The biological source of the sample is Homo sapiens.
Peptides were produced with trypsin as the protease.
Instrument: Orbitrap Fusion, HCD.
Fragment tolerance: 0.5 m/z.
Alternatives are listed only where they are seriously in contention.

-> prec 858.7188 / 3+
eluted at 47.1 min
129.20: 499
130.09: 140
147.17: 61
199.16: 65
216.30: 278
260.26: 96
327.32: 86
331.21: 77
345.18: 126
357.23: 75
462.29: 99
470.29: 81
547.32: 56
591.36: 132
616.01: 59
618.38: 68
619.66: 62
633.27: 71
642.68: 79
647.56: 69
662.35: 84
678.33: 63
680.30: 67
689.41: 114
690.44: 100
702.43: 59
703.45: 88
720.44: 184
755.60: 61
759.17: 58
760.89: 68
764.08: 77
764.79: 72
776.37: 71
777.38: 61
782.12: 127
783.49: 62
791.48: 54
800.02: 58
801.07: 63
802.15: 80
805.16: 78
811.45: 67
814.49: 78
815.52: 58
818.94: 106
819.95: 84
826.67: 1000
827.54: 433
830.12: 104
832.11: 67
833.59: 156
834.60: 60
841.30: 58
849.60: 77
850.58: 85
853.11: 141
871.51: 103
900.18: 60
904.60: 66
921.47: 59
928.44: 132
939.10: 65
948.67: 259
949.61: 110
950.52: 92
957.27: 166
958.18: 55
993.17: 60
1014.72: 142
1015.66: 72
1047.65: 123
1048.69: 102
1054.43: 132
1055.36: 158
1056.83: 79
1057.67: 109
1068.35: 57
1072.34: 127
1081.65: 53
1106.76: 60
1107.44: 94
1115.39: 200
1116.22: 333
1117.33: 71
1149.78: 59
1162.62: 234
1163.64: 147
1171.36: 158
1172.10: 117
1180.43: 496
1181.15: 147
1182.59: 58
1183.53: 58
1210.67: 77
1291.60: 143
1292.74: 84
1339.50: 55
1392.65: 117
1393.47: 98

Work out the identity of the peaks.
147.17 y1 +K, 260.26 y2 +L, 331.21 y3 +A, 462.29 y4 +M, 591.36 y5 +E, 720.44 y6 +E, 833.59 y7 +I, 1047.65 y9 +VD, 1162.62 y10 +D, 1291.60 y11 +E, 1392.65 y12 +T, 760.89 y13++ +K, 900.18 y15++ +YD, 957.27 y16++ +N, 1014.72 y17++ +D, 1072.34 y18++ +D, 1115.39 y19++ +S, 1180.43 y20++ +E, 830.12 y21+++ +K, 216.30 b2 +SK, 345.18 b3 +E, 547.32 b5 +SD, 662.35 b6 +D, 776.37 b7 +N, 470.29 b8++ +Y, 1054.43 b9 +D, 1182.59 b10 +K, 871.51 b15++, 129.20 y1-H2O, 702.43 y6-H2O, 703.45 y6-NH3, 199.16 b2-NH3, 327.32 b3-H2O, 921.47 b8-H2O, 948.67 y8 or y16-NH3++, 853.11 precursor-H2O+++, 834.60 y7 isotope, 1048.69 y9 isotope, 1163.64 y10 isotope, 1292.74 y11 isotope, 1393.47 y12 isotope

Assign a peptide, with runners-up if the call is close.
SKESDDNYDKTEDVDIEEMALK 99%

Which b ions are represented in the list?
b2, b3, b5, b6, b7, b8, b9, b10 and b15.